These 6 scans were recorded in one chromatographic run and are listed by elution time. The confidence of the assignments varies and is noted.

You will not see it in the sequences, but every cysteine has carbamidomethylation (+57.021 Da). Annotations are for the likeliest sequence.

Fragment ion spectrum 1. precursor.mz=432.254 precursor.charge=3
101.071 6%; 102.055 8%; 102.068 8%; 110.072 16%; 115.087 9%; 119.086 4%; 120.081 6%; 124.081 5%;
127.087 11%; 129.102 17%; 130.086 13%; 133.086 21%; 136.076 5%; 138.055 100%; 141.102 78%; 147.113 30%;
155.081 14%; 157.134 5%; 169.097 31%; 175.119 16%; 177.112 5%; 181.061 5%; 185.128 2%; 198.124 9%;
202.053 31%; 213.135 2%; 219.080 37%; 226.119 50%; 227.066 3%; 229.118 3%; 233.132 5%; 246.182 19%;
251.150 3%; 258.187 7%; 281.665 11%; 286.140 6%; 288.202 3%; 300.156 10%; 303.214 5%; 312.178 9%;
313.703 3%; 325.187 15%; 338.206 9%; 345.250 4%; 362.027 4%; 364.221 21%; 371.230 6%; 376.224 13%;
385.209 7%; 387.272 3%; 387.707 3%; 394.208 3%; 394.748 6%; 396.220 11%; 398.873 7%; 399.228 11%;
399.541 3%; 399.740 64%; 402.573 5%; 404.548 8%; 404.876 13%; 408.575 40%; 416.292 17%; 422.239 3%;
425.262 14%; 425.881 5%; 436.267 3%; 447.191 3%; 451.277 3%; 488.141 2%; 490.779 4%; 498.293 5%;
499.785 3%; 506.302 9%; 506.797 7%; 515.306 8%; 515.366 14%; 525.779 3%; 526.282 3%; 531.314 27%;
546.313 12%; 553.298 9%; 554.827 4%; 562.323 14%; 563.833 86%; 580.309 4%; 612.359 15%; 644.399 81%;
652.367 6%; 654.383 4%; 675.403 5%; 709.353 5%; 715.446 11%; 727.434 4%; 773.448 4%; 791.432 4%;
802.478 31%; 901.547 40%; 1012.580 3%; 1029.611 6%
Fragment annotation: 101.071 immonium Q, 102.055 immonium E, 129.102 y1-H2O+, 130.086 y1-NH3+, 141.102 a2+, 147.113 y1+, 169.097 b2+, 258.187 y4++, 300.156 internal-AEV, 303.214 y2+, 313.703 y5-H2O++, 325.187 internal-PQV, 376.224 y10+++, 394.208 b4+, 408.575 y11+++, 422.239 internal-PPQV, 451.277 y8++, 506.302 y9-H2O++, 506.797 y9-NH3++, 515.306 y9++, 515.366 y4+, 554.827 y10-H2O++, 563.833 y10++, 580.309 b6+, 612.359 y11++, 715.446 y6+, 802.478 y7+, 901.547 y8+, 1012.580 y9-NH3+, 1029.611 y9+
Leading candidate: APPQVSAEVLRK
Conf.: 0.99
Could also be: none found
Molecular formula: C57H99N17O17
Explained intensity: 38%
Source protein: Chaperone protein DnaK (dnaK, Q0K757)
Measured neutral mass: 1293.740 Da
Peptide ends: one end was not made by the enzyme

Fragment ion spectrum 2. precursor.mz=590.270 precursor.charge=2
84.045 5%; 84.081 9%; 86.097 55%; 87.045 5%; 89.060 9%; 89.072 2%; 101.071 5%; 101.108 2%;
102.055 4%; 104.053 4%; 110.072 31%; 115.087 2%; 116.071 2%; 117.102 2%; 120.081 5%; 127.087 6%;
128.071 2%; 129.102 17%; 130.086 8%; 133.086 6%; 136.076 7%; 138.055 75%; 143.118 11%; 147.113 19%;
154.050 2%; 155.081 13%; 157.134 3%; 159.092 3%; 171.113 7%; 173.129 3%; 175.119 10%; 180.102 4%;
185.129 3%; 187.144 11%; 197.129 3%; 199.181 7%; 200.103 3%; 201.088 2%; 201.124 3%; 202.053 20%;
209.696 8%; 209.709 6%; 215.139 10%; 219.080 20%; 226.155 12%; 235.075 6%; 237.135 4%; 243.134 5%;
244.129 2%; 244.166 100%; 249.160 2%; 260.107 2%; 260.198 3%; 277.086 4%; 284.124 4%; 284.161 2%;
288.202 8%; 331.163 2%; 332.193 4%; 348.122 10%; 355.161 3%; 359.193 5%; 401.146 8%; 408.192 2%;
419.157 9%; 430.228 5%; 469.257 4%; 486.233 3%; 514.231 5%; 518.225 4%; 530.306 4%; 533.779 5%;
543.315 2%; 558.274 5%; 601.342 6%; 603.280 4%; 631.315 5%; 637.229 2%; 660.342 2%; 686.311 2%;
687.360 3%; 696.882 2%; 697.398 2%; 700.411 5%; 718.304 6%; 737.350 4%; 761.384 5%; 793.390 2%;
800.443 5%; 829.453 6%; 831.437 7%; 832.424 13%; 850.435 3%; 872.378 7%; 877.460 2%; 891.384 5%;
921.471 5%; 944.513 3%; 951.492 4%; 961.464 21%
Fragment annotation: 84.045 immonium E-H2O, 84.081 immonium K-NH3, 86.097 immonium L/I, 101.108 immonium K, 102.055 immonium E, 104.053 immonium M, 129.102 y1-H2O+, 130.086 y1-NH3+, 147.113 y1+, 155.081 b2-CH4SO+, 159.092 immonium W, 219.080 b2+, 226.155 y2-H2O+, 244.166 y2+, 284.124 b3-CH4SO+, 348.122 b3+, 355.161 b4-CH4SO+, 359.193 y3+, 401.146 b4-H2O+, 419.157 b4+, 430.228 y4+, 518.225 internal-W(diox)LAD, 543.315 y5+, 558.274 prec-CH4SO++, 637.229 b5+, 686.311 b6-CH4SO+, 761.384 y6+, 832.424 y7+, 872.378 b8-CH4SO+, 961.464 y8+
Leading candidate: AM(ox)EAW(diox)LADPK
Conf.: 0.90
Could also be: none found
Molecular formula: C51H78N12O18S
Explained intensity: 47%
Source protein: Aconitate hydratase B (acnB, Q0K3Q9)
Measured neutral mass: 1178.525 Da

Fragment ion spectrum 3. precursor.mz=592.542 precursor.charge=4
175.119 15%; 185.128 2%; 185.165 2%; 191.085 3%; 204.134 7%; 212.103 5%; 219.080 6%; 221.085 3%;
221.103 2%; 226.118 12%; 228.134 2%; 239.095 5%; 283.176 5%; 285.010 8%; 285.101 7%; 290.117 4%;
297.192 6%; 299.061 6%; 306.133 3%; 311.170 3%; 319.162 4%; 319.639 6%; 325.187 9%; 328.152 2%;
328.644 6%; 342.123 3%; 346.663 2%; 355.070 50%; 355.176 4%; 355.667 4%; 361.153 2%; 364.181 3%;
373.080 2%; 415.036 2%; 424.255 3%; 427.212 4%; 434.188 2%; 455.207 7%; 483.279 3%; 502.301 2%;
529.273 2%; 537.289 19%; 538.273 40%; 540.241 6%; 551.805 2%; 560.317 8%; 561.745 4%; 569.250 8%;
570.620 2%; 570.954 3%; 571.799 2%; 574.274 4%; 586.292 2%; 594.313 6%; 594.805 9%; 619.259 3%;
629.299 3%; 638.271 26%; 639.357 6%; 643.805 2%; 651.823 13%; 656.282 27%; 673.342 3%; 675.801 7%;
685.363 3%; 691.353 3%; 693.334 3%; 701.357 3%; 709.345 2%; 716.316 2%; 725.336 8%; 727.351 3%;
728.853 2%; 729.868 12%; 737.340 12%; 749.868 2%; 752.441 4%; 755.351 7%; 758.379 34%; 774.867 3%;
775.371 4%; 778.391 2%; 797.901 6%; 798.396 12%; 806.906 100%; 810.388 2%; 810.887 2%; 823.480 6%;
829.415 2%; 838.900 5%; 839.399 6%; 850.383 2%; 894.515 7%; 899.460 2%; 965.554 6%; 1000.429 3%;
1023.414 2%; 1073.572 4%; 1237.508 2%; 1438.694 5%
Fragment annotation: 175.119 y1+, 185.128 internal-IA, 212.103 internal-PGG, 221.103 b2-CH4SO+, 228.134 internal-IN, 285.101 b2+, 311.170 internal-VPGG, 319.639 b6-H2O++, 328.644 b6++, 342.123 b3+, 427.212 a4+, 455.207 b4+, 537.289 y9++, 538.273 y15+++, 540.241 internal-PGGVNN(deam), 569.250 b5+, 586.292 y10-NH3++, 594.805 y10++, 629.299 y5-NH3+, 638.271 b6-H2O+, 651.823 y11++, 656.282 b6+, 691.353 b7-CH4SO+, 693.334 b20+++, 701.357 y12++, 727.351 a7+, 729.868 y13++, 737.340 b7-H2O+, 749.868 y14-NH3++, 755.351 b7+, 758.379 y14++, 797.901 y15-H2O++, 798.396 y15-NH3++, 806.906 y15++, 829.415 y7-NH3+, 1073.572 y9+
Leading candidate: M(ox)HGINSVPGGVNN(deam)NLSIAERDR
Conf.: 0.80
Could also be: M(ox)HGINSVPGGVN(deam)NNLSIAERDR (0.20)
These differ only in where the modification sits.
Source protein: NAD-reducing hydrogenase HoxS subunit beta (hoxH, P22320)
Measured neutral mass: 2366.139 Da

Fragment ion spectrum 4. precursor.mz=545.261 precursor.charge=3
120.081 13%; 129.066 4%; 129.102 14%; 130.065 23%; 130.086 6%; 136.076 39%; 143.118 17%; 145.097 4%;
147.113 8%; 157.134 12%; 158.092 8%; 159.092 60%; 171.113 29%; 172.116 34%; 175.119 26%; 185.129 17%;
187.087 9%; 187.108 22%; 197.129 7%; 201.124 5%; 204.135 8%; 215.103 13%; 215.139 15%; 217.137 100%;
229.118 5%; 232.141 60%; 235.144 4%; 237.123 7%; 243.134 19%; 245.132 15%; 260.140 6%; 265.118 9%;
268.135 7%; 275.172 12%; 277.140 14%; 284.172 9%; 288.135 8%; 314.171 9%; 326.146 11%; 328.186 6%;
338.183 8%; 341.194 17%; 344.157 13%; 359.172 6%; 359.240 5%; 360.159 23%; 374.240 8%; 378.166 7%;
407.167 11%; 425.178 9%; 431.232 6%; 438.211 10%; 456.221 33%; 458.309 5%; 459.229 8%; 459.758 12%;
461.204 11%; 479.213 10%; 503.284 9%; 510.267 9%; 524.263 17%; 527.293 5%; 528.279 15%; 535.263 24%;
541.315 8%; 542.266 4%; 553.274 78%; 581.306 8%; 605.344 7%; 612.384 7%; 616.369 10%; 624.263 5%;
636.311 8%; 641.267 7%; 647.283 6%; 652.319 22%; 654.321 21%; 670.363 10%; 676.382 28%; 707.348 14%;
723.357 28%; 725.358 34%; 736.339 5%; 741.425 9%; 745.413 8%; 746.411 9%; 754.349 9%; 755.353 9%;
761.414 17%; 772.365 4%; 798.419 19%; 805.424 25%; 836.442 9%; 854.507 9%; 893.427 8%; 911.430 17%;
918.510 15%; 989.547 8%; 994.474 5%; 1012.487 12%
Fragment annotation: 129.102 y1-H2O+, 130.086 y1-NH3+, 136.076 immonium Y, 147.113 y1+, 159.092 immonium W, 217.137 a2+, 245.132 b2+, 277.140 y5++, 284.172 y2+, 328.186 internal-IDV, 341.194 y3+, 359.172 internal-TWA, 360.159 b3+, 378.166 internal-DVY, 407.167 internal-PN(deam)GH, 431.232 a4+, 438.211 y4-H2O+, 456.221 y4+, 459.229 b4+, 479.213 internal-DVYT, 553.274 y5+, 636.311 y6-H2O+, 654.321 y6+, 707.348 y7-H2O+, 725.358 y7+, 893.427 y8-H2O+, 911.430 y8+, 994.474 y9-H2O+, 1012.487 y9+
Leading candidate: MIDVYTWATPN(deam)GHK
Conf.: 0.98
Could also be: none found
Molecular formula: C74H108N18O22S
Explained intensity: 41%
Source protein: Glutathione S-transferase (H16_A1090, Q0KCP0)
Measured neutral mass: 1632.761 Da

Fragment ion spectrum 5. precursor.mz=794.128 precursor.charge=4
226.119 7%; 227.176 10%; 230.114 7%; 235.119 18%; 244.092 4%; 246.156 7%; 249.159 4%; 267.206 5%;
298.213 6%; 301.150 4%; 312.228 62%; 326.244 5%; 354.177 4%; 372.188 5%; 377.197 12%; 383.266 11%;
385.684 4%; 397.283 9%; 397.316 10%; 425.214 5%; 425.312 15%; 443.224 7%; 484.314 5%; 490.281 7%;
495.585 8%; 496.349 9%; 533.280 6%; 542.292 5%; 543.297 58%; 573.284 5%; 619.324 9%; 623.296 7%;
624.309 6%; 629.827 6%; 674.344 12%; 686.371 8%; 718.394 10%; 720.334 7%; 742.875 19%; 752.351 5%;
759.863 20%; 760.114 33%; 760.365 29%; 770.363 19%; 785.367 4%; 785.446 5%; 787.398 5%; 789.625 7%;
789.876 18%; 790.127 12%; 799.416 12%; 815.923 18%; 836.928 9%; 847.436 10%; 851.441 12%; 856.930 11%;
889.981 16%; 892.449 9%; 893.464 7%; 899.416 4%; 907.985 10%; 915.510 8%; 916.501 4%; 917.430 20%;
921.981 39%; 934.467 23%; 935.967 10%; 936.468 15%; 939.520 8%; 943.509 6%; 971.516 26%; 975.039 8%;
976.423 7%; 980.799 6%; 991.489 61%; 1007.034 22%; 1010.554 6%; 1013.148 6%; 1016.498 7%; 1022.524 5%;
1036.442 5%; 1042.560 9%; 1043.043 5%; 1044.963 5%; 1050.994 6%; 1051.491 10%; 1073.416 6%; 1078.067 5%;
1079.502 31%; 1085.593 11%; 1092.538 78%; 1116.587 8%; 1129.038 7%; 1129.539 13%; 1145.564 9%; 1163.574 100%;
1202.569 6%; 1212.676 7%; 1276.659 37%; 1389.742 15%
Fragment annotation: 235.119 b2+, 385.684 b6++, 495.585 y12+++, 533.280 y13+++, 543.297 y9++, 623.296 b5+, 624.309 y16+++, 674.344 y11++, 742.875 y12++, 752.351 b6-H2O+, 759.863 y26++++, 760.114 y26++++ isotope, 760.365 y26++++ 2nd isotope, 770.363 b6+, 789.625 prec-H2O++++, 789.876 prec-NH3++++, 790.127 prec-NH3++++ isotope, 799.416 y13++, 856.930 y14++, 892.449 y15++, 899.416 b7-H2O+, 917.430 b7+, 935.967 y16++, 936.468 y16++ isotope, 971.516 y8-NH3+, 1016.498 b8+, 1036.442 b18-NH3++, 1044.963 b18++, 1050.994 y18++, 1051.491 y18++ isotope, 1079.502 y19++, 1085.593 y9+, 1129.038 y20++, 1129.539 y20++ isotope, 1202.569 y21++
Leading candidate: HPPQYFFVGDDSADLHFDPARLPEGW(kyn)R
Conf.: 0.75
Could also be: none found
Measured neutral mass: 3172.483 Da

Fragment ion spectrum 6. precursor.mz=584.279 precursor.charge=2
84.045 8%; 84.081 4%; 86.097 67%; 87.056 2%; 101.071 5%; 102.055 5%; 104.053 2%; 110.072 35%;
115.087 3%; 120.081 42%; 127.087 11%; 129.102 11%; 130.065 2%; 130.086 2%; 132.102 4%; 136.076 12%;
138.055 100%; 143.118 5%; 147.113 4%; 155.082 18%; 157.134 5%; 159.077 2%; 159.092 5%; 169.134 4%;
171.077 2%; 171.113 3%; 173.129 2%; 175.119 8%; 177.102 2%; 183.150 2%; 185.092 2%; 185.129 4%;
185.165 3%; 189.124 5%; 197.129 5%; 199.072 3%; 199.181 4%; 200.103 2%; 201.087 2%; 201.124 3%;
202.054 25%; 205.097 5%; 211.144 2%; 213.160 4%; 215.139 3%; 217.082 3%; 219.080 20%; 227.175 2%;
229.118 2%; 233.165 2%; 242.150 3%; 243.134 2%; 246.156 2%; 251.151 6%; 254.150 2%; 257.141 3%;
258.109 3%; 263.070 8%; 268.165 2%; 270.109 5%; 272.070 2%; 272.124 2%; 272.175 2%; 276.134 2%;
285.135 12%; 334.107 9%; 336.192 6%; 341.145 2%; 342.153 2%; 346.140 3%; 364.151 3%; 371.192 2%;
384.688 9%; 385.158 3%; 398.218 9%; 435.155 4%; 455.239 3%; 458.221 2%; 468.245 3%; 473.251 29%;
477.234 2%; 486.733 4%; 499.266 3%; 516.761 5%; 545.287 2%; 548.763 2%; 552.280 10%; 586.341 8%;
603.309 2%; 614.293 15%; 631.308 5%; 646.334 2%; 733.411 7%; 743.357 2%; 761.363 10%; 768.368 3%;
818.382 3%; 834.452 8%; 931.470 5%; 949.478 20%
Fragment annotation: 86.097 immonium L/I, 104.053 immonium M, 110.072 immonium H, 120.081 immonium F, 132.102 y1+, 155.082 b2-CH4SO+, 171.113 y2-H2O+, 189.124 y2+, 219.080 b2+, 270.109 b3-CH4SO+, 334.107 b3+, 336.192 y3+, 346.140 internal-DTF-H2O, 364.151 internal-DTF, 398.218 internal-FIH, 435.155 b4+, 455.239 y4-H2O+, 473.251 y4+, 477.234 internal-DTFI, 499.266 internal-TFIH, 516.761 y9-CH4SO++, 545.287 internal-FIHF, 548.763 y9++, 552.280 prec-CH4SO++, 586.341 y5+, 631.308 b6-CH4SO+, 733.411 y6+, 768.368 b7-CH4SO+, 834.452 y7+, 931.470 y8-H2O+, 949.478 y8+
Leading candidate: AM(ox)DTFIHFGI
Conf.: 0.99
Could also be: none found
Molecular formula: C54H78N12O15S
Explained intensity: 47%
Source protein: 3-oxoacyl-[acyl-carrier-protein] synthase 2 (fabF, Q0K8M3)
Measured neutral mass: 1166.543 Da
Peptide ends: one end was not made by the enzyme

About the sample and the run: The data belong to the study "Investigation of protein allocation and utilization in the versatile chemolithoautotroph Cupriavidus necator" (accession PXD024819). Organism(s): Cupriavidus necator H16. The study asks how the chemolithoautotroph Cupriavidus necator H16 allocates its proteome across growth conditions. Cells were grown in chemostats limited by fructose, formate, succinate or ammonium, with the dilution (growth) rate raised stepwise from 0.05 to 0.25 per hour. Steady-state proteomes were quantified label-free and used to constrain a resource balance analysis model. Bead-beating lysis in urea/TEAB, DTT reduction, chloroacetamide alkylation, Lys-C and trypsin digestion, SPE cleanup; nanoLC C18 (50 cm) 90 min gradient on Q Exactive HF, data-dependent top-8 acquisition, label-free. Experimental condition: strain: H16 (DSM 428); genome: GCA_000009285.2; material: whole cells; setting: chemostat steady state; medium: minimal medium, ammonium limitation (fructose carbon source); dilution rate: 0.25 per hour. Digest: trypsin. Instrument: Q Exactive HF (fragmentation by HCD).